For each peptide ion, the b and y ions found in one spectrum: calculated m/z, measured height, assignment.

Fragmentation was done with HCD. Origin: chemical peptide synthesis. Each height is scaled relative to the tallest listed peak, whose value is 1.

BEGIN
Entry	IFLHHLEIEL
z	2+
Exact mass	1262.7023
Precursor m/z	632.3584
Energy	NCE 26
132.1019 : 0.09 "y1" / 261.1445 : 0.07 "y2" / 261.1598 : 0.09 "b2" / 374.2286 : 0.08 "y3" / 381.2265 : 0.02 "b6^2" /
445.7402 : 0.36 "y7^2" / 445.7478 : 0.36 "b7^2" / 502.2822 : 0.38 "y8^2" / 502.2898 : 0.38 "b8^2" / 503.2711 : 0.02 "y4" /
511.3027 : 0.04 "b4" / 566.8111 : 1.00 "b9^2" / 575.8164 : 0.07 "y9^2" / 616.3552 : 0.01 "y5" / 648.3616 : 0.08 "b5" /
753.4141 : 0.04 "y6" / 761.4457 : 0.12 "b6" / 890.4730 : 0.53 "y7" / 890.4883 : 0.53 "b7" / 1003.5571 : 0.49 "y8" /
1003.5724 : 0.49 "b8" / 1132.6150 : 0.15 "b9" / 1150.6255 : 0.04 "y9"
END

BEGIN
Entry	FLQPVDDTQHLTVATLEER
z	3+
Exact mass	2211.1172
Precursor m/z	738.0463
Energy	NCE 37
175.1190 : 0.30 "y1" / 261.1598 : 0.30 "b2" / 304.1616 : 0.39 "y2" / 389.2183 : 0.08 "b3" / 546.2882 : 0.09 "y4" /
584.8196 : 0.08 "y10^2" / 647.3359 : 0.24 "y5" / 718.3730 : 0.42 "y6" / 814.3997 : 0.08 "y14^2" / 817.4414 : 0.34 "y7" /
912.4603 : 0.18 "y16^2" / 918.4891 : 1.00 "y8" / 1031.5731 : 0.68 "y9" / 1168.6321 : 0.51 "y10" / 1397.7383 : 0.15 "y12"
END

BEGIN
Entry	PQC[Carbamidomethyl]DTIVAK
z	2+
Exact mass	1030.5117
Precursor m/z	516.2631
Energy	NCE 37
147.1128 : 0.85 "y1" / 218.1499 : 1.00 "y2" / 226.1186 : 0.76 "b2" / 317.2183 : 0.48 "y3" / 386.1493 : 0.24 "b3" /
430.3024 : 0.08 "y4" / 501.1762 : 0.35 "b4" / 531.3501 : 0.19 "y5" / 602.2239 : 0.52 "b5" / 646.3770 : 0.16 "y6" /
715.3079 : 0.21 "b6" / 806.4077 : 0.51 "y7" / 934.4662 : 0.30 "y8"
END

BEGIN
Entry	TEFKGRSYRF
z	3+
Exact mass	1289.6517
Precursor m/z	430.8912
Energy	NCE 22
166.0863 : 0.08 "y1" / 231.0975 : 0.26 "b2" / 393.2063 : 0.06 "y6^2" / 457.2538 : 0.12 "y7^2" / 530.7880 : 1.00 "y8^2" /
595.3093 : 0.16 "y9^2"
END

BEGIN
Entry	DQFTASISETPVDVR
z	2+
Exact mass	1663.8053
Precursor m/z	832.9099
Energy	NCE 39
175.1190 : 0.17 "y1" / 244.0928 : 0.58 "b2" / 274.1874 : 1.00 "y2" / 389.2143 : 0.02 "y3" / 391.1612 : 0.08 "b3" /
488.2827 : 0.01 "y4" / 492.2089 : 0.03 "b4" / 563.2460 : 0.01 "b5" / 585.3355 : 0.13 "y5" / 650.2780 : 0.01 "b6" /
686.3832 : 0.10 "y6" / 815.4258 : 0.04 "y7" / 902.4578 : 0.21 "y8" / 1015.5419 : 0.06 "y9" / 1102.5739 : 0.13 "y10" /
1173.6110 : 0.08 "y11" / 1274.6587 : 0.05 "y12" / 1421.7271 : 0.02 "y13"
END

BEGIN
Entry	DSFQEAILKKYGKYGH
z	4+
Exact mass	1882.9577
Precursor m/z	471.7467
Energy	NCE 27
156.0768 : 0.25 "y1" / 203.0663 : 0.26 "b2" / 213.0982 : 0.01 "y2" / 362.6743 : 0.04 "y6^2" / 365.2100 : 0.03 "y9^3" /
376.1616 : 0.02 "y3" / 402.9046 : 0.02 "y10^3" / 426.5837 : 0.10 "y11^3" / 426.7218 : 0.04 "y7^2" / 469.5979 : 0.17 "y12^3" /
490.7693 : 0.08 "y8^2" / 512.2841 : 0.40 "y13^3" / 547.3113 : 0.15 "y9^2" / 557.9629 : 0.01 "b14^3" / 561.3069 : 1.00 "y14^3" /
590.3176 : 0.12 "y15^3" / 603.8533 : 0.08 "y10^2" / 639.3719 : 0.18 "y11^2" / 703.8932 : 0.38 "y12^2" / 724.3413 : 0.06 "y6" /
767.9225 : 0.10 "y13^2" / 852.4363 : 0.03 "y7"
END